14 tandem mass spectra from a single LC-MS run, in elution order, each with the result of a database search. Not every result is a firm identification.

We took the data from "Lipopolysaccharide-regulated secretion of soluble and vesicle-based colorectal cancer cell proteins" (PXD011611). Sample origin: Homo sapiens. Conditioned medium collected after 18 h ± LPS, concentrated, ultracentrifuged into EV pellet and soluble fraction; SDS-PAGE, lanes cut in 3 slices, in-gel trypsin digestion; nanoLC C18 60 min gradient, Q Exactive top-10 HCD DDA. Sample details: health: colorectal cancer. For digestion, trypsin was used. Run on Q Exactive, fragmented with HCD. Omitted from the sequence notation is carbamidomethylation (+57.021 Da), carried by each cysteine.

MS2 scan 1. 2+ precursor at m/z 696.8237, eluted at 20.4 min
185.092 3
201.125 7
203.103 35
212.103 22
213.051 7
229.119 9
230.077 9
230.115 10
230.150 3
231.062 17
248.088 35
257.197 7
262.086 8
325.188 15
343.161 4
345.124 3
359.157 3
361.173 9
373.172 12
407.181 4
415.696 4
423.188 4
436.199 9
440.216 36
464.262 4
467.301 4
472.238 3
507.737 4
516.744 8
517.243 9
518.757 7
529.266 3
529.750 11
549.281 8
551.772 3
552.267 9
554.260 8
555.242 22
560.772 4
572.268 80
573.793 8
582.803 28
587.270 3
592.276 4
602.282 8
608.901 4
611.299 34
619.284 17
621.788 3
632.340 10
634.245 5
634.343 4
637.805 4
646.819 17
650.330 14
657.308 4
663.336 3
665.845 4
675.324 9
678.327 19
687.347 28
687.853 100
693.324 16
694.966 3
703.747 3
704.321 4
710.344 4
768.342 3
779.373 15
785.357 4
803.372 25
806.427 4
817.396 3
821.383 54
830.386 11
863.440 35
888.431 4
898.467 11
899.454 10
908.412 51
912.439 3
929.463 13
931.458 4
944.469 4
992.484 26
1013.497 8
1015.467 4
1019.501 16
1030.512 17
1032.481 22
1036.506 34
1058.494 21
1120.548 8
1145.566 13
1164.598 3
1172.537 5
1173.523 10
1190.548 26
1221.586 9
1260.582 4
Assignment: TTCTKTQPNLDN (prob. 0.99)
Error: -1.6 ppm
Intensity explained: 40%
From protein: Cystatin-C (CST3, P01034)
Protein's organism: Homo sapiens
Precursor neutral mass: 1391.633 Da
Annotation: 248.09 -> y2+; 361.17 -> y3+; 572.27 -> y5+; 929.46 -> y8+; 1030.51 -> y9+; 1190.55 -> y10+; 203.10 -> b2+; 592.28 -> b5+; 693.32 -> b6+; 821.38 -> b7+; 1032.48 -> b9+; 516.74 -> b9++; 1145.57 -> b10+; 1260.58 -> b11+; 230.08 -> y2-H2O+; 231.06 -> y2-NH3+; 343.16 -> y3-H2O+; 554.26 -> y5-H2O+; 555.24 -> y5-NH3+; 912.44 -> y8-NH3+; 1013.50 -> y9-NH3+; 1172.54 -> y10-H2O+; 1173.52 -> y10-NH3+; 587.27 -> y10-NH3++; 185.09 -> b2-H2O+; 345.12 -> b3-H2O+; 803.37 -> b7-H2O+; 507.74 -> b9-H2O++; 621.79 -> b11-H2O++; 325.19 -> int PNL; 440.22 -> int PNLD; 517.24 -> b9++ iso1

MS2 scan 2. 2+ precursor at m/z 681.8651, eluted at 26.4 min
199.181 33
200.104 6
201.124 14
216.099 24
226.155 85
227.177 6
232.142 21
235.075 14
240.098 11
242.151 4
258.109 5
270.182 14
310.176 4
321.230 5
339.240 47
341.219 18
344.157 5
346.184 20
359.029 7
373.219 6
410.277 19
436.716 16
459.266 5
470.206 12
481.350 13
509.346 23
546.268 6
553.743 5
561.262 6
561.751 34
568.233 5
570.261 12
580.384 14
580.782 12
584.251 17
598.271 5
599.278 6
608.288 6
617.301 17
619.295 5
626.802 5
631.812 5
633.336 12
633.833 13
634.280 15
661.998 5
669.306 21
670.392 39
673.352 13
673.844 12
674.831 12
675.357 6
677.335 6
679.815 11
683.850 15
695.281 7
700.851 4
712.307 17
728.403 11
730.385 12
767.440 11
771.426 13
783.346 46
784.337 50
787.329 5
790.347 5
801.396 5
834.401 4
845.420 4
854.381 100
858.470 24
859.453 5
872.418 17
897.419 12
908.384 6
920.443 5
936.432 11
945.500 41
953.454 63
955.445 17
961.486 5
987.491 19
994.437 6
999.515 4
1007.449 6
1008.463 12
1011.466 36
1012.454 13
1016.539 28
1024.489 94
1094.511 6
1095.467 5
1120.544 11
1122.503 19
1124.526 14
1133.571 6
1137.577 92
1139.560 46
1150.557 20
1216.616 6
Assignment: PKIAVAAQNCYK (prob. 0.99)
Error: +2.3 ppm
Intensity explained: 43%
From protein: Triosephosphate isomerase (TPI1, P60174)
Protein's organism: Homo sapiens
Precursor neutral mass: 1361.716 Da
Annotation: 310.18 -> y2+; 470.21 -> y3+; 584.25 -> y4+; 712.31 -> y5+; 783.35 -> y6+; 854.38 -> y7+; 953.45 -> y8+; 1024.49 -> y9+; 1137.58 -> y10+; 633.34 -> y11++; 226.16 -> b2+; 339.24 -> b3+; 410.28 -> b4+; 509.35 -> b5+; 580.38 -> b6+; 1216.62 -> b11+; 695.28 -> y5-NH3+; 936.43 -> y8-NH3+; 1120.54 -> y10-NH3+; 321.23 -> b3-H2O+; 481.35 -> a5+; 673.35 -> prec-NH3++; 200.10 -> int AQ; 242.15 -> int AVA; 633.83 -> y11++ iso1

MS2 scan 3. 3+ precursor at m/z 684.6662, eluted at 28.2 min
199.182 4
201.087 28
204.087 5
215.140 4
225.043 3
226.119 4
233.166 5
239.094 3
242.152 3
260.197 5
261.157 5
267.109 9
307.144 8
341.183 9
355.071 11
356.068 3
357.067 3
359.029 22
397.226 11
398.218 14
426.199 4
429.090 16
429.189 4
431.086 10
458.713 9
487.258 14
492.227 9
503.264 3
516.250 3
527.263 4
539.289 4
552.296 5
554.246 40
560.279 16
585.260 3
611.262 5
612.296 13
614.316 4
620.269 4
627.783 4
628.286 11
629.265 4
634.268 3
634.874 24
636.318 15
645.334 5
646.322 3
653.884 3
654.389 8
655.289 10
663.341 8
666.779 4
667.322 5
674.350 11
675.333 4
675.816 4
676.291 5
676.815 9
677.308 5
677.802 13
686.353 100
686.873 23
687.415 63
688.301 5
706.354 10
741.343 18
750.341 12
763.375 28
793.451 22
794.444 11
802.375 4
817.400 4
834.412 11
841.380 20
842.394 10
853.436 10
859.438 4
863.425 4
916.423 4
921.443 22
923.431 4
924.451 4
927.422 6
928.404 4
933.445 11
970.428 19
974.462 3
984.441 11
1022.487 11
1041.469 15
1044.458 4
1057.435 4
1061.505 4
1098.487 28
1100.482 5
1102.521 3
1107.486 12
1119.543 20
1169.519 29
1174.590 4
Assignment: M(+15.99)KN(+0.98)IGRDTPTSAGPNSFNK (prob. 0.90)
Error: +1.2 ppm
Intensity explained: 14%
From protein: PEST proteolytic signal-containing nuclear protein (PCNP, Q8WW12)
Protein's organism: Homo sapiens
Precursor neutral mass: 2050.977 Da
Annotation: 261.16 -> y2+; 706.35 -> y6+; 763.38 -> y7+; 834.41 -> y8+; 921.44 -> y9+; 1022.49 -> y10+; 1119.54 -> y11+; 560.28 -> y11++; 933.45 -> b8+; 1102.52 -> y11-NH3+; 916.42 -> b8-NH3+; 458.71 -> b8-NH3++

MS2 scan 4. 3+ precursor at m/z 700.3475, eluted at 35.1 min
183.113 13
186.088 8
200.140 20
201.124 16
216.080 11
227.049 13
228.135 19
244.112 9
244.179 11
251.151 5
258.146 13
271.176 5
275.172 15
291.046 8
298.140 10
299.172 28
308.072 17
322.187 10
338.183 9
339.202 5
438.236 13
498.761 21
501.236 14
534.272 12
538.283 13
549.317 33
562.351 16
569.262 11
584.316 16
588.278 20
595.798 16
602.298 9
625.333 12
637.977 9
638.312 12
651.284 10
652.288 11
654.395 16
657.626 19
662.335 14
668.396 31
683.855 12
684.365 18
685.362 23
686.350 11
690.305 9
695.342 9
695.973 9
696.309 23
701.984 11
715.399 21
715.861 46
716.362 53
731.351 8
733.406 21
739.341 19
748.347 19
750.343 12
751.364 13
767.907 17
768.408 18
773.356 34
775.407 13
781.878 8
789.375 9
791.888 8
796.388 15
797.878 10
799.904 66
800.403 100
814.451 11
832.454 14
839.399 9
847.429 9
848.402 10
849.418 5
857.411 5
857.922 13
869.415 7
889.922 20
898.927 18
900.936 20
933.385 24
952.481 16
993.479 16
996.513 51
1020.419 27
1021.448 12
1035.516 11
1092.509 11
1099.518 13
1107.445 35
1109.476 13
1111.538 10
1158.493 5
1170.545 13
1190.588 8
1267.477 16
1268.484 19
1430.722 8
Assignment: unassigned
Precursor neutral mass: 2098.021 Da

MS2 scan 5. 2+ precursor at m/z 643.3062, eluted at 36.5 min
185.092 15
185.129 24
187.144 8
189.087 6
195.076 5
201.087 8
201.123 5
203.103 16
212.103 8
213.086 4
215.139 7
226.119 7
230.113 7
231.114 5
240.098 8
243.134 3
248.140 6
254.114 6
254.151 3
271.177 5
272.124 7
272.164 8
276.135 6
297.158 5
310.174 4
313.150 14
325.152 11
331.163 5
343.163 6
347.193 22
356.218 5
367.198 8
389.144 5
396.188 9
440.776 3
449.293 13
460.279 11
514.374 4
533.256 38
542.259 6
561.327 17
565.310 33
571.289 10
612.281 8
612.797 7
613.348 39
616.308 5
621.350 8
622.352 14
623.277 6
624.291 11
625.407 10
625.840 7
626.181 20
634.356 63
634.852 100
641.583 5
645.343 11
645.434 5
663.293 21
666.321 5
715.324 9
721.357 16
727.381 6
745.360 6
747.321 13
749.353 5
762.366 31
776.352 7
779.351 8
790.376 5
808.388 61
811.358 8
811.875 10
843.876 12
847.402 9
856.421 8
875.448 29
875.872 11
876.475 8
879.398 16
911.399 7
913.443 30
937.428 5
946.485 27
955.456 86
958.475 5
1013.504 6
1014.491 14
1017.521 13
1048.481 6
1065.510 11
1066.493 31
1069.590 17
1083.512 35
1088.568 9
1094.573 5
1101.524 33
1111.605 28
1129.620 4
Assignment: TTQFSCTLGE(+14.02)K (prob. 0.90)
Error: -3.2 ppm
Intensity explained: 29%
From protein: Fatty acid-binding protein 5 (FABP5, Q01469)
Protein's organism: Homo sapiens
Precursor neutral mass: 1284.598 Da
Annotation: 347.19 -> y3+; 460.28 -> y4+; 561.33 -> y5+; 721.36 -> y6+; 808.39 -> y7+; 955.46 -> y8+; 1083.51 -> y9+; 542.26 -> y9++; 203.10 -> b2+; 331.16 -> b3+; 272.16 -> y2-H2O+; 790.38 -> y7-H2O+; 396.19 -> y7-NH3++; 1065.51 -> y9-H2O+; 1066.49 -> y9-NH3+; 533.26 -> y9-H2O++; 185.09 -> b2-H2O+; 313.15 -> b3-H2O+

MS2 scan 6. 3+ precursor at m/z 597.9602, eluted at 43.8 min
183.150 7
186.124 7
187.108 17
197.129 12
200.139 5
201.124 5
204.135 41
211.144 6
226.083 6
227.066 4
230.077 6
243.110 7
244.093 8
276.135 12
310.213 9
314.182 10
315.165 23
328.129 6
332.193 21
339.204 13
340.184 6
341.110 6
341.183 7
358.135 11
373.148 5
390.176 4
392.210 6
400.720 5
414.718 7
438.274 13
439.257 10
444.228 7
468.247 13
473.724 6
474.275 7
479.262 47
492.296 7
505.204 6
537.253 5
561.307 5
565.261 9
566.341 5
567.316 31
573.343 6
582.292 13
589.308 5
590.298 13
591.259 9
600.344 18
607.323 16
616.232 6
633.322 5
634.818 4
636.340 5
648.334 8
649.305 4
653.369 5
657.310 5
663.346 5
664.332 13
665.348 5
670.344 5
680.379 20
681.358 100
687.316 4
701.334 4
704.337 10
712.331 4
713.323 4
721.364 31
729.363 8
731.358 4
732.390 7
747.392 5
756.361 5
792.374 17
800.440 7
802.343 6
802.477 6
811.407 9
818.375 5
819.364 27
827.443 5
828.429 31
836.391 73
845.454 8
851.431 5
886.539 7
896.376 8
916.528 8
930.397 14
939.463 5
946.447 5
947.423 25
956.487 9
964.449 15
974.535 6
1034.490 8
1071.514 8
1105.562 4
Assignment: VPLQ(+0.98)QNFQDNQFQGK (prob. 0.55); or VPLQQ(+0.98)NFQDNQFQGK (prob. 0.35); or VPLQQN(+0.98)FQDNQFQGK (prob. 0.05)
Same sequence; the site is what is uncertain.
From protein: Neutrophil gelatinase-associated lipocalin (LCN2, P80188)
Protein's organism: Homo sapiens
Precursor neutral mass: 1790.859 Da
Annotation (first sequence): 204.14 -> y2+; 332.19 -> y3+; 479.26 -> y4+; 607.32 -> y5+; 721.36 -> y6+; 836.39 -> y7+; 964.45 -> y8+; 197.13 -> b2+; 310.21 -> b3+; 439.26 -> b4+; 567.32 -> b5+; 681.36 -> b6+; 828.43 -> b7+; 956.49 -> b8+; 1071.51 -> b9+; 186.12 -> y2-H2O+; 187.11 -> y2-NH3+; 314.18 -> y3-H2O+; 315.17 -> y3-NH3+; 590.30 -> y5-NH3+; 704.34 -> y6-NH3+; 818.38 -> y7-H2O+; 819.36 -> y7-NH3+; 946.45 -> y8-H2O+; 947.42 -> y8-NH3+; 473.72 -> y8-H2O++; 663.35 -> b6-H2O+; 664.33 -> b6-NH3+; 811.41 -> b7-NH3+; 939.46 -> b8-NH3+; 183.15 -> int PL-CO; 211.14 -> int PL; 230.08 -> int DN; 243.11 -> int QN; 244.09 -> int QD; 276.14 -> int FQ; 358.14 -> int QDN; 390.18 -> int QNF; 468.25 -> int PLQ(+0.98)Q; 505.20 -> int NFQD; 582.29 -> int PLQ(+0.98)QN; 729.36 -> int PLQ(+0.98)QNF

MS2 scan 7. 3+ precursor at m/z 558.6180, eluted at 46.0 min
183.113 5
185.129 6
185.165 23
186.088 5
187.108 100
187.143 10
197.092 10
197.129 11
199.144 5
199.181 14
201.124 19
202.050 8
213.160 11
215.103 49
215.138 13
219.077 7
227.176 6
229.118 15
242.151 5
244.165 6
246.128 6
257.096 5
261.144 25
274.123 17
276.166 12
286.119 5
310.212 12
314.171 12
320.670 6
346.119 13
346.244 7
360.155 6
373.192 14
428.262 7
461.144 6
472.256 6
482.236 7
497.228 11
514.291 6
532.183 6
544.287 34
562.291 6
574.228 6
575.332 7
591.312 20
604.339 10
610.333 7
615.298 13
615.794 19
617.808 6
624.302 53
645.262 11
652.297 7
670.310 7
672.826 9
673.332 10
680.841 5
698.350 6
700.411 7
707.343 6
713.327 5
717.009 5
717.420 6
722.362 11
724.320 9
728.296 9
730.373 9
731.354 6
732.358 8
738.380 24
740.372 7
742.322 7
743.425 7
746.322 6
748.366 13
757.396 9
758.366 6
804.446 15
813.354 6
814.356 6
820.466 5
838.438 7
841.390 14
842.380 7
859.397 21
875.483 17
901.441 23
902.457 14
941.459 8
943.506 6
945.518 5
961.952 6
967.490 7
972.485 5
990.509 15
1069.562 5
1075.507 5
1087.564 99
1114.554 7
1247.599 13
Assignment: DVVICPDASLE(+14.02)DAKK (prob. 0.75); or DVVICPDASLED(+14.02)AKK (prob. 0.10)
Same sequence; the site is what is uncertain.
From protein: Parkinson disease protein 7 (PARK7, Q99497)
Protein's organism: Homo sapiens
Precursor neutral mass: 1672.832 Da
Annotation (first sequence): 346.24 -> y3+; 604.34 -> y5+; 717.42 -> y6+; 804.45 -> y7+; 875.48 -> y8+; 990.51 -> y9+; 1087.56 -> y10+; 544.29 -> y10++; 1247.60 -> y11+; 624.30 -> y11++; 680.84 -> y12++; 730.37 -> y13++; 215.10 -> b2+; 314.17 -> b3+; 1069.56 -> y10-H2O+; 615.30 -> y11-H2O++; 615.79 -> y11-NH3++; 197.09 -> b2-H2O+; 187.11 -> a2+; 183.11 -> int SL-H2O; 185.17 -> int VI-CO; 199.14 -> int VV; 201.12 -> int SL; 213.16 -> int VI; 246.13 -> int IC-CO; 274.12 -> int IC; 373.19 -> int VIC; 472.26 -> int VVIC

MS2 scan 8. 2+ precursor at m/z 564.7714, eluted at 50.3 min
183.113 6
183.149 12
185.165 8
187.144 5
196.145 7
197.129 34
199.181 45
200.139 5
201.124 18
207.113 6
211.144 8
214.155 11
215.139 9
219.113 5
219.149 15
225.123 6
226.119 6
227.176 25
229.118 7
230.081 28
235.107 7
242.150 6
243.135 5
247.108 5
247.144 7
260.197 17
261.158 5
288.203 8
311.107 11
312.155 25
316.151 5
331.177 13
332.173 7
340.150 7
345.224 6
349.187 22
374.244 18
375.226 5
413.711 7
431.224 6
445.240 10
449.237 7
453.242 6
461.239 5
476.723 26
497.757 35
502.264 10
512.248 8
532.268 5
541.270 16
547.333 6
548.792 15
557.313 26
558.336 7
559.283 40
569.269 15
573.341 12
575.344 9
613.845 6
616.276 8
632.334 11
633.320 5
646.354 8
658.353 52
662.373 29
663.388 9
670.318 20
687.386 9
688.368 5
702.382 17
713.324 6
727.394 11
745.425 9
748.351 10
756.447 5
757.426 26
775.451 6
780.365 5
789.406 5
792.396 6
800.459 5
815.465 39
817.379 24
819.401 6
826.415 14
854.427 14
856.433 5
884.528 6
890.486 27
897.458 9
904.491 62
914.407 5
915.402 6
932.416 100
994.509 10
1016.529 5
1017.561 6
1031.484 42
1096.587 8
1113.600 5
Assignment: PVDFTGYW(+15.99)K (prob. 0.75); or something unlisted (prob. 0.25)
Precursor neutral mass: 1127.528 Da
Annotation: 349.19 -> y2+; 512.25 -> y3+; 569.27 -> y4+; 670.32 -> y5+; 817.38 -> y6+; 932.42 -> y7+; 1031.48 -> y8+; 197.13 -> b2+; 312.16 -> b3+; 780.37 -> b7+; 331.18 -> y2-H2O+; 914.41 -> y7-H2O+; 915.40 -> y7-NH3+

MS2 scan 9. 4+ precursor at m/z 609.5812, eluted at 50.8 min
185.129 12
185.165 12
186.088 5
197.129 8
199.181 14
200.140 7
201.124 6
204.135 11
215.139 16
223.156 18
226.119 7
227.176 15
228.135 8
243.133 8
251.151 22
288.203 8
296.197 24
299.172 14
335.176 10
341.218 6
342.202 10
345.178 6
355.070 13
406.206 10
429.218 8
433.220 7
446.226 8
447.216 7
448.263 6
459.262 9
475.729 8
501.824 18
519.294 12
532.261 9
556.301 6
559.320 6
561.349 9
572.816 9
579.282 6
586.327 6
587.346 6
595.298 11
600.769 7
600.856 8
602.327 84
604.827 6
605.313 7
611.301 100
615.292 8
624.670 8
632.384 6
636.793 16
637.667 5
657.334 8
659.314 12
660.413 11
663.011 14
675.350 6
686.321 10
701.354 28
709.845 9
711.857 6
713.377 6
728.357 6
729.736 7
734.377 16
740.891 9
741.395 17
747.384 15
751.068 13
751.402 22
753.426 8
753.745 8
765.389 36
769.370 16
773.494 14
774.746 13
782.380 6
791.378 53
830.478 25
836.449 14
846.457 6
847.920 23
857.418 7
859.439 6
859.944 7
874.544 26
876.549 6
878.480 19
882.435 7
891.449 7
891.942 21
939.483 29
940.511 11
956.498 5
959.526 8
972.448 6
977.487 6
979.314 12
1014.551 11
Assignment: IANLLKPDKEIVQ(+0.98)DGDHM(+15.99)IIR (prob. 0.45); or IANLLKPDKEIVQDGDHM(+15.99)IIR as its M+1 isotope (prob. 0.05); or something unlisted (prob. 0.50)
Either deamidation, or the instrument picked a heavier isotope.
Precursor neutral mass: 2434.296 Da
Annotation (first sequence): 288.20 -> y2+; 857.42 -> y7+; 429.22 -> y7++; 972.45 -> y8+; 657.33 -> y11++; 891.94 -> y15++; 637.67 -> y16+++; 675.35 -> y17+++; 751.07 -> y19+++; 774.75 -> y20+++; 185.13 -> b2+; 299.17 -> b3+; 859.94 -> y15-CH4SO++; 605.31 -> prec-NH3++++; 751.40 -> y19+++ iso1

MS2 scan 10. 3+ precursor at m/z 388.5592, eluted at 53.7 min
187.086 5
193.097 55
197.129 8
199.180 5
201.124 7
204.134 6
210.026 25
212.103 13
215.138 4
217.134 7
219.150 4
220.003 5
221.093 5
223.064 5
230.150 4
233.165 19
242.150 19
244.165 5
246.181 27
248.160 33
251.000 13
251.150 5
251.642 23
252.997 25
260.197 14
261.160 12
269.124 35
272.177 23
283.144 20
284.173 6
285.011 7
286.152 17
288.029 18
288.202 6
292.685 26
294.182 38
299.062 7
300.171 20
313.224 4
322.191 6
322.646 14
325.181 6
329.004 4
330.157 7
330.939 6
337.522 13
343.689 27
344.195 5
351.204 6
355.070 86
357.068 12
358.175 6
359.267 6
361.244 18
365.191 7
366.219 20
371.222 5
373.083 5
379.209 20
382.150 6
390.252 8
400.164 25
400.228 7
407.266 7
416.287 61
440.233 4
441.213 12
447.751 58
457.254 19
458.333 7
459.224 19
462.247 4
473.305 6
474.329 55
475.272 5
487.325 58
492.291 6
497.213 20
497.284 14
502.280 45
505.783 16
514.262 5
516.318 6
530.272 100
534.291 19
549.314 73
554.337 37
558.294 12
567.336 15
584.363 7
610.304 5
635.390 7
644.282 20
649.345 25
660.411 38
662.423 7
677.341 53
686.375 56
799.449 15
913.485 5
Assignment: no confident match
Precursor neutral mass: 1162.656 Da

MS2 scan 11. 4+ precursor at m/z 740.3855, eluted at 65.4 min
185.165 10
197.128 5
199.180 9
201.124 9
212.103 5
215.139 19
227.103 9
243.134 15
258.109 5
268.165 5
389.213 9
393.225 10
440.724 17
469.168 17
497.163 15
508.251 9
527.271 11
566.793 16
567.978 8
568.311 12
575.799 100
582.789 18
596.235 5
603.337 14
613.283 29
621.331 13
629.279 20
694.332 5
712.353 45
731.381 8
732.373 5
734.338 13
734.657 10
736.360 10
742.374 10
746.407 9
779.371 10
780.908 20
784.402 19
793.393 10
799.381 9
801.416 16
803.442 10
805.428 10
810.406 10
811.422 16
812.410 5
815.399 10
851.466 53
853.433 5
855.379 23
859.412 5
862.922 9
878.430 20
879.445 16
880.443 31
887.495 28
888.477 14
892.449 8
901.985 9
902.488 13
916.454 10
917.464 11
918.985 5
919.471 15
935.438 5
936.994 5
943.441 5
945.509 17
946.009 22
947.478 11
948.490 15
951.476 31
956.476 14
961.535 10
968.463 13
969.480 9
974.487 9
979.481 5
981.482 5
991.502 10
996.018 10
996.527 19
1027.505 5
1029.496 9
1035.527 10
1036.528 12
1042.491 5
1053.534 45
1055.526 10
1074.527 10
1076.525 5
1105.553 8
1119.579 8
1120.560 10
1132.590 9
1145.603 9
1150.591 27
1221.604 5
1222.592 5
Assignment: VE(+14.02)EQEPELTSTPNFVVEVIKNDDGKK (prob. 0.35); or something unlisted (prob. 0.65)
Precursor neutral mass: 2957.513 Da
Annotation: 1145.60 -> y10+; 851.47 -> y15++; 567.98 -> y15+++; 901.99 -> y16++; 945.51 -> y17++; 996.02 -> y18++; 243.13 -> b2+; 629.28 -> b5+; 855.38 -> b7+; 968.46 -> b8+; 936.99 -> y17-NH3++; 1221.60 -> y22-NH3++; 215.14 -> a2+; 568.31 -> y15+++ iso1; 902.49 -> y16++ iso1; 946.01 -> y17++ iso1; 996.53 -> y18++ iso1

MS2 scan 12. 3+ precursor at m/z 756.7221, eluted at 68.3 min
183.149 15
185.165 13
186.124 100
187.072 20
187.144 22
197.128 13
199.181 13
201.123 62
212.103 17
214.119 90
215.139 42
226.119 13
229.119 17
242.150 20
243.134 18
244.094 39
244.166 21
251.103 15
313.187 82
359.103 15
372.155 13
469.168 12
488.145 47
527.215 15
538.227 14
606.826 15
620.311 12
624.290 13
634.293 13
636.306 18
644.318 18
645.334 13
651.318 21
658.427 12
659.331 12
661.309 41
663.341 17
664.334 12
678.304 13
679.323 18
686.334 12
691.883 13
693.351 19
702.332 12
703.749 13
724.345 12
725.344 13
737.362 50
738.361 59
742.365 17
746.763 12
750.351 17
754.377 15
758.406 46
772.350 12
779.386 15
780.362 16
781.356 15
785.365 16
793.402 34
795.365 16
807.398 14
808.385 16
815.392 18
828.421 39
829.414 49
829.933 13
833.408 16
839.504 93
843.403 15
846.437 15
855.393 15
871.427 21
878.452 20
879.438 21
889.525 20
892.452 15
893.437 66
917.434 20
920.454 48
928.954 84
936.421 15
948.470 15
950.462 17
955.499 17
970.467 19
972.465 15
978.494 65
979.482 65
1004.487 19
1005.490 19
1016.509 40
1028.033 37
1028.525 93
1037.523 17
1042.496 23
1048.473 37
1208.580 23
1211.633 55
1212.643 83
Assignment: NVVVACENGLPVHLDQ(+0.98)SIFR (prob. 0.80); or something unlisted (prob. 0.20)
Precursor neutral mass: 2267.144 Da
Annotation: 1016.51 -> y8+; 1212.64 -> y10+; 606.83 -> y10++; 691.88 -> y12++; 893.44 -> y15++; 928.95 -> y16++; 978.49 -> y17++; 1028.03 -> y18++; 214.12 -> b2+; 313.19 -> b3+; 917.43 -> b17++; 920.45 -> y16-NH3++; 686.33 -> b13-H2O++; 186.12 -> a2+

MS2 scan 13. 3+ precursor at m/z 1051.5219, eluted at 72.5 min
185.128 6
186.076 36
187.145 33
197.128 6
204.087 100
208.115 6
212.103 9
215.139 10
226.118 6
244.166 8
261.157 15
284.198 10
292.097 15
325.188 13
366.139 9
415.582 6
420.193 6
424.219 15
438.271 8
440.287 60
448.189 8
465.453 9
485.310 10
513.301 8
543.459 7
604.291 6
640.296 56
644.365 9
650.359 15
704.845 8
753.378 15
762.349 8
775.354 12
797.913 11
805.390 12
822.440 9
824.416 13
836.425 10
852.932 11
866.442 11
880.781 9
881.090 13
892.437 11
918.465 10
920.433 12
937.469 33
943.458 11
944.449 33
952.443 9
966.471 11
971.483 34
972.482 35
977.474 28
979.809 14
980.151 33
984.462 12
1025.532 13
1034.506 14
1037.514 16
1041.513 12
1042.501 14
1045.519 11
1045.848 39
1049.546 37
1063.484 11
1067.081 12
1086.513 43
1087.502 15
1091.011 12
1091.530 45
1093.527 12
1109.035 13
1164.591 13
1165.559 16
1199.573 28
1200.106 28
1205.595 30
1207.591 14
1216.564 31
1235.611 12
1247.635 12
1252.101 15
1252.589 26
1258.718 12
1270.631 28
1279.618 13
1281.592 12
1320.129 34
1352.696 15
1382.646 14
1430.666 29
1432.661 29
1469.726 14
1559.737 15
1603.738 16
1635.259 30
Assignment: TLAGGIHATDLN(+0.98)DKSVQCALDFAISEYNK (prob. 0.35); or TLAGGIHATDLNDKSVQ(+0.98)CALDFAISEYNK (prob. 0.30); or TLAGGIHATDLNDKSVQCALDFAISEYNK as its M+1 isotope (prob. 0.25)
Either deamidation, or the instrument picked a heavier isotope.
From protein: Cystatin-D (CST5, P28325)
Protein's organism: Homo sapiens
Precursor neutral mass: 3151.544 Da
Annotation (first sequence): 261.16 -> y2+; 424.22 -> y3+; 640.30 -> y5+; 753.38 -> y6+; 824.42 -> y7+; 971.48 -> y8+; 1086.51 -> y9+; 1199.57 -> y10+; 1270.63 -> y11+; 1430.67 -> y12+; 1216.56 -> y21++; 1252.10 -> y22++; 1469.73 -> y27++; 215.14 -> b2+; 513.30 -> b6+; 650.36 -> b7+; 822.44 -> b9+; 937.47 -> b10+; 704.85 -> b14++; 797.91 -> b16++; 977.47 -> b19++; 1091.53 -> b21++; 197.13 -> b2-H2O+; 325.19 -> b4-H2O+; 852.93 -> b17-H2O++; 187.15 -> a2+; 485.31 -> a6+; 1045.52 -> prec-H2O+++; 1045.85 -> prec-NH3+++; 972.48 -> y8+ iso1

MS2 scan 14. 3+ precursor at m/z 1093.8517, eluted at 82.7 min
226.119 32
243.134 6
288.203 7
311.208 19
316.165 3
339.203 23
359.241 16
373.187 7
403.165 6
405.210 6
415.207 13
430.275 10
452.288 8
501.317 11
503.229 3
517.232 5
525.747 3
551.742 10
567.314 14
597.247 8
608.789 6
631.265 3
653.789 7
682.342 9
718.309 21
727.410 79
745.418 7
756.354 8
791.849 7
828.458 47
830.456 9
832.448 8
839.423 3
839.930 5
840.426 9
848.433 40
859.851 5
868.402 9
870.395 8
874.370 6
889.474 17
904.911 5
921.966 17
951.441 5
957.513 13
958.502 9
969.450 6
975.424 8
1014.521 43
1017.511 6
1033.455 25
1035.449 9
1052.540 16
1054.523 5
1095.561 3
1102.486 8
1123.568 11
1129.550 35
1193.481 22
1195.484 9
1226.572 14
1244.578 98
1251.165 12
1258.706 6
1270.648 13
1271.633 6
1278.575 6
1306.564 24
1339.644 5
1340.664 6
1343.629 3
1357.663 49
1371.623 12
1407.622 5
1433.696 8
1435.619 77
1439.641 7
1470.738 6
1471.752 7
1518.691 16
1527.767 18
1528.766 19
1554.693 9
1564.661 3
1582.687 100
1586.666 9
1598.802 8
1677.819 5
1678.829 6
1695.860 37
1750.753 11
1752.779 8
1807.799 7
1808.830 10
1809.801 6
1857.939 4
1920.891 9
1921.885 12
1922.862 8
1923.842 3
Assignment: QFR(+0.98)PPMGGYCIEFPAGLIDDGETPEAAALR (prob. 0.90)
Error: -1.3 ppm
Intensity explained: 49%
From protein: ADP-sugar pyrophosphatase (NUDT5, Q9UKK9)
Protein's organism: Homo sapiens
Precursor neutral mass: 3278.533 Da
Annotation: 288.20 -> y2+; 359.24 -> y3+; 430.28 -> y4+; 501.32 -> y5+; 727.41 -> y7+; 828.46 -> y8+; 957.51 -> y9+; 1014.52 -> y10+; 1129.55 -> y11+; 1244.58 -> y12+; 1357.66 -> y13+; 1470.74 -> y14+; 1527.77 -> y15+; 1598.80 -> y16+; 1695.86 -> y17+; 848.43 -> y17++; 921.97 -> y18++; 1752.78 -> b15+; 1809.80 -> b16+; 1339.64 -> y13-H2O+; 1678.83 -> y17-NH3+; 839.42 -> y17-H2O++; 839.93 -> y17-NH3++; 415.21 -> b3-H2O+; 226.12 -> int PAG; 243.13 -> int IE; 316.17 -> int FPA; 339.20 -> int PAGL; 373.19 -> int FPAG; 403.17 -> int CIE; 452.29 -> int PAGLI; 567.31 -> int PAGLID; 840.43 -> y17-NH3++ iso1; 1471.75 -> y14+ iso1; 1528.77 -> y15+ iso1